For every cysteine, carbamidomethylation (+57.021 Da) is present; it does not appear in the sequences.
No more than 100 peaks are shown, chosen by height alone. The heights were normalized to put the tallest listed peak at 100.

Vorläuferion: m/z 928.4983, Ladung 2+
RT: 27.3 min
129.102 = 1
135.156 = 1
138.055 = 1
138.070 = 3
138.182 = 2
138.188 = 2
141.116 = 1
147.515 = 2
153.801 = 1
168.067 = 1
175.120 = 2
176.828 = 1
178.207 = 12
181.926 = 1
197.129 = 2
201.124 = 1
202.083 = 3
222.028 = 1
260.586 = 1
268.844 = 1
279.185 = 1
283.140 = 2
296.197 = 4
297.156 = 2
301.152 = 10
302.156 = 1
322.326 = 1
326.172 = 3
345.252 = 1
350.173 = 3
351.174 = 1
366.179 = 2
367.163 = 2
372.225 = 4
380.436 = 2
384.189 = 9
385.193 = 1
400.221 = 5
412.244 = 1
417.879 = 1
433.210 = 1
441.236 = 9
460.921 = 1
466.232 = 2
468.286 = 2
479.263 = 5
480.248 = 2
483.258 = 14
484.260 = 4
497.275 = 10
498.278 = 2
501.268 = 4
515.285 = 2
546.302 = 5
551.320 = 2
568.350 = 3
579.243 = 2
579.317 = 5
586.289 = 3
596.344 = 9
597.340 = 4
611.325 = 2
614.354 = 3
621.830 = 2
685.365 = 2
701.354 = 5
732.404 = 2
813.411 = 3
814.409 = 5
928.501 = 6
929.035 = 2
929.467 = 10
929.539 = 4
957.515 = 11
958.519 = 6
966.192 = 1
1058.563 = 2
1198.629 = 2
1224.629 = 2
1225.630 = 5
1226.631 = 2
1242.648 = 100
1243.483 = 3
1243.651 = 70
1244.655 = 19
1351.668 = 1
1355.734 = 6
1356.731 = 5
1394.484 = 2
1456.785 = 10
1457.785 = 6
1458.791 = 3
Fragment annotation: y1 = 175.120, int. VT = 201.124, int. SN = 202.083, b3-H2O = 283.140, b3 = 301.152, b3 13C = 302.156, a4 = 372.225, b4 = 400.221, y9++ = 479.263, b5-H2O = 483.258, b5-H2O 13C = 484.260, b5 = 501.268, y5 = 546.302, b6-H2O = 596.344, b6 = 614.354, y12++ = 621.830, y7 = 732.404, precursor++ = 928.501, y9 = 957.515, y9 13C = 958.519, y10 = 1058.563, y12-H2O = 1224.629, y12-NH3 = 1225.630, y12-NH3 13C = 1226.631, y12 = 1242.648, y12 13C = 1243.651, y12 13C2 = 1244.655, y13 = 1355.734, y13 13C = 1356.731, y14 = 1456.785, y14 13C = 1457.785, y14 13C2 = 1458.791
Top hit: VSNVTIPSTPQSVGVNTR
How sure: secure, 99%
Calculated mass: 1854.9799 Da; Observed mass: 1854.982 Da; Cleavage: one end was not made by the enzyme; Order not fixed by the main ion series: V1-N3, P7-S8, P10-Q11, S12-V13, G14-T17

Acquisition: Species of origin: Homo sapiens. The sample: material: cells; genotype: overexpression of Flag-tagged SETD5 and OGT; treatment: Thiamet-G (OGA inhibitor); extract: anti-FLAG immunoprecipitation, SETD5 gel band in-gel tryptic digest. The peptides come from proteins digested with trypsin. Tandem mass spectra were obtained on Orbitrap Fusion Lumos by means of HCD fragmentation.